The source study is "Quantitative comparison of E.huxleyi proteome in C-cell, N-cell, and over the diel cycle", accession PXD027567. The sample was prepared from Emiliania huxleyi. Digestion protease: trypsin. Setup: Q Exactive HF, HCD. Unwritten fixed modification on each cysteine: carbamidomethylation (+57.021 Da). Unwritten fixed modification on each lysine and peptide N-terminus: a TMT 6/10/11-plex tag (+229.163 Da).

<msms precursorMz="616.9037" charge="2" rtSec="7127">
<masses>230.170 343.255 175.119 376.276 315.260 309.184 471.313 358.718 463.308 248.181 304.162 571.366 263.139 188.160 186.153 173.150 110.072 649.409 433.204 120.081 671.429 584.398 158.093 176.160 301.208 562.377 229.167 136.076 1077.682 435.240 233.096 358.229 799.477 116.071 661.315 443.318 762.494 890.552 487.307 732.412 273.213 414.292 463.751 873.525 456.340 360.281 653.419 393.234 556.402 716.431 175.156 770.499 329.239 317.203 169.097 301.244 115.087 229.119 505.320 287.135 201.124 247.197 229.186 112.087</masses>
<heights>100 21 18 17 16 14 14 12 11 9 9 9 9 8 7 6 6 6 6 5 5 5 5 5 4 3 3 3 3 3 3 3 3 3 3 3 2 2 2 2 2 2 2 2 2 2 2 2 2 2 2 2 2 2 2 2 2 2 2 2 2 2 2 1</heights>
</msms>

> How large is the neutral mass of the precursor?
Take the m/z, subtract 1.00728, multiply what remains by 2, and you get 1231.793 Da.

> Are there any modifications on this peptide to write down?
None to report.

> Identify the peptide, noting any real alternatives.
  LQLSVSK (99%)

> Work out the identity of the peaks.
[(230.170, "cleaved tag"), (343.255, "b1"), (376.276, "y1"), (315.260, "a1"), (471.313, "b2"), (463.308, "y2"), (649.409, "y4"), (671.429, "b4"), (584.398, "b3"), (562.377, "y3"), (443.318, "a2"), (762.494, "y5"), (890.552, "y6"), (873.525, "y6-NH3"), (653.419, "b4-H2O"), (556.402, "a3"), (770.499, "b5")]

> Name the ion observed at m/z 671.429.
For m/z 671.429, the assignment is b4: the first 4 residues (LQLS), charge 1+.

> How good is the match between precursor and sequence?
Error +1.8 ppm vs. calculated m/z 616.9026.